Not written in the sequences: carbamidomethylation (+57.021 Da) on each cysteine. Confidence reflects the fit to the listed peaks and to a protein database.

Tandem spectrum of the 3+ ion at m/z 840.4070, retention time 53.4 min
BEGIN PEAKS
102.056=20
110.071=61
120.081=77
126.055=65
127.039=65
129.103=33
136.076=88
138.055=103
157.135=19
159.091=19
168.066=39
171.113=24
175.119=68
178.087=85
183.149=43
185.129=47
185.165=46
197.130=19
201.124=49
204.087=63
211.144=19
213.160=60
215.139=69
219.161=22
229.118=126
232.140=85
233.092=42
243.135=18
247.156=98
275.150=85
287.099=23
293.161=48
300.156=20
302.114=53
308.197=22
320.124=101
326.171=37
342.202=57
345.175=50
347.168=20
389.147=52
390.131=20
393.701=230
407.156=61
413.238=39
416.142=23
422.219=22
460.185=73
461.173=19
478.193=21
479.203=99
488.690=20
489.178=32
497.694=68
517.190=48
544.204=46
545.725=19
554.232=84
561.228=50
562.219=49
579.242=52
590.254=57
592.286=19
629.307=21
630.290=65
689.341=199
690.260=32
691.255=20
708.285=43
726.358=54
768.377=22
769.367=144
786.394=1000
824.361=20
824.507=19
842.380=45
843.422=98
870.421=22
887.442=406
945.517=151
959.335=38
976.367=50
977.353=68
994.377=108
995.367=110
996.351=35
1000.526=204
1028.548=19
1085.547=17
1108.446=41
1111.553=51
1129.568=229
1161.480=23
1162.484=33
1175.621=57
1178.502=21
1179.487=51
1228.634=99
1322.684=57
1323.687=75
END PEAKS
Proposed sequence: (ac)-YNSATEGNDIALVEITPPISCGR (confidence 99%)
Calculated mass: 2518.2010 Da
Precursor error: -0.7 ppm
Explained intensity: 67%
From protein: Acrosin (ACR, P10323)
Neutral mass: 2518.199 Da
What each peak is: 175.119: y1, 232.140: y2, 479.203: y4, 592.286: y5, 689.341: y6, 345.175: y6(2+), 786.394: y7, 393.701: y7(2+), 887.442: y8, 1000.526: y9, 1129.568: y10, 1228.634: y11, 320.124: b2, 407.156: b3, 478.193: b4, 579.242: b5, 708.285: b6, 994.377: b9, 1178.502: b11, 768.377: y7-H2O, 769.367: y7-NH3, 870.421: y8-NH3, 1111.553: y10-H2O, 302.114: b2-H2O, 389.147: b3-H2O, 390.131: b3-NH3, 460.185: b4-H2O, 561.228: b5-H2O, 562.219: b5-NH3, 691.255: b6-NH3, 976.367: b9-H2O, 977.353: b9-NH3, 1161.480: b11-NH3, 178.087: a1, 157.135: internal-IA-CO, 183.149: internal-PI-CO, 185.129: internal-IA, 185.165: internal-LV-CO, 197.130: internal-IT-H2O, 201.124: internal-IS, 211.144: internal-PI, 213.160: internal-LV, 215.139: internal-IT, 229.118: internal-DI, 243.135: internal-EI, 287.099: internal-GND, 300.156: internal-DIA, 308.197: internal-PPI, 342.202: internal-LVE, 413.238: internal-DIAL, 416.142: internal-EGND, 102.056: E immonium, 136.076: Y immonium

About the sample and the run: The biological material was derived from Homo sapiens. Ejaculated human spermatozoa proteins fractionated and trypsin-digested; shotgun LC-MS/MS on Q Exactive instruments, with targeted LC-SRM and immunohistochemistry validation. Proteins were cut into peptides with trypsin. Fragmentation was carried out by HCD.